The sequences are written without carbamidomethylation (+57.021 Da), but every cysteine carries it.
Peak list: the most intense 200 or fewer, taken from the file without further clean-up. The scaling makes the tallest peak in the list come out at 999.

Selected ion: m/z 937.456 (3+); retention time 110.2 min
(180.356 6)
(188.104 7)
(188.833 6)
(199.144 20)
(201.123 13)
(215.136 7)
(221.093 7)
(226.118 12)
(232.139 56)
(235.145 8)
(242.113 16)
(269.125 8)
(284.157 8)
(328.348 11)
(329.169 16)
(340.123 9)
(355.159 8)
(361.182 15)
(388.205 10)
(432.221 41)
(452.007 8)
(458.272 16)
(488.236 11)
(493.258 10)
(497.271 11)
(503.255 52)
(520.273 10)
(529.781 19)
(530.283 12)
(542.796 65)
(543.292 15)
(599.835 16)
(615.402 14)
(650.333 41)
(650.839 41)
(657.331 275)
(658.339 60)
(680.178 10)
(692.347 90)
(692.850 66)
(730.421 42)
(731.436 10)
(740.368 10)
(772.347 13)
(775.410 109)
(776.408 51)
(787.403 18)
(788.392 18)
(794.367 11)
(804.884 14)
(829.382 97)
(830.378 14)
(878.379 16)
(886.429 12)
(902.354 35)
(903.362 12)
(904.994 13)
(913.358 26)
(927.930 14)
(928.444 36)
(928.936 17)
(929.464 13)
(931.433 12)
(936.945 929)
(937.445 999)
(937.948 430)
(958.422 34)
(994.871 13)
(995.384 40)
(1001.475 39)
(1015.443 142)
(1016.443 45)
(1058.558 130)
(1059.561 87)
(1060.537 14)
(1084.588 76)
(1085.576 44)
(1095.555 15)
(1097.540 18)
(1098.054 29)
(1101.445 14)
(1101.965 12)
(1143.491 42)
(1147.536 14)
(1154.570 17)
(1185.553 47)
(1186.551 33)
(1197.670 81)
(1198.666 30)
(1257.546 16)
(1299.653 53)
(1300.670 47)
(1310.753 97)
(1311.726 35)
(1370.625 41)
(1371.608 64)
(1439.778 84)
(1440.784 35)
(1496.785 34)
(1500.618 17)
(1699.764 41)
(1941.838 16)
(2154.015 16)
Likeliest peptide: VVFLRDPQELLEGGNQGEGDPQAEGR (0.99)
Mods: none
Calculated mass: 2809.3631 Da
Bonds covered: 18 of 25
Source protein: Protein phosphatase 1F (PPM1F, P49593)
Order not fixed by the main ion series: F3-R5, P7-E9, P21-Q22, G25-R26
Peak identities:
b2: 199.144
internal PQ: 226.118
y2: 232.139
y6++: 329.169
internal PQE: 355.159
y3: 361.182
y4: 432.221
b9++: 542.796
b5: 615.402
y6: 657.331
y6 isotope: 658.339
b6: 730.421
y7: 772.347
y8: 829.382
y8 isotope: 830.378
y9: 958.422
y10: 1015.443
y10 isotope: 1016.443
b9: 1084.588
y11: 1143.491
b10: 1197.670
b10 isotope: 1198.666
y12: 1257.546
b11: 1310.753
y14: 1371.608
b12: 1439.778
b12 isotope: 1440.784
b13: 1496.785
y15: 1500.618
b20: 2154.015

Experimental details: The sample was sourced from Homo sapiens. Conditions of this sample: run type: fraction series; material: cell lysate tryptic digest; method: 2D SCX-RP UHPLC-MS/MS, long gradients; fraction: SCX 50 mM salt step. The peptide ions were fragmented by HCD.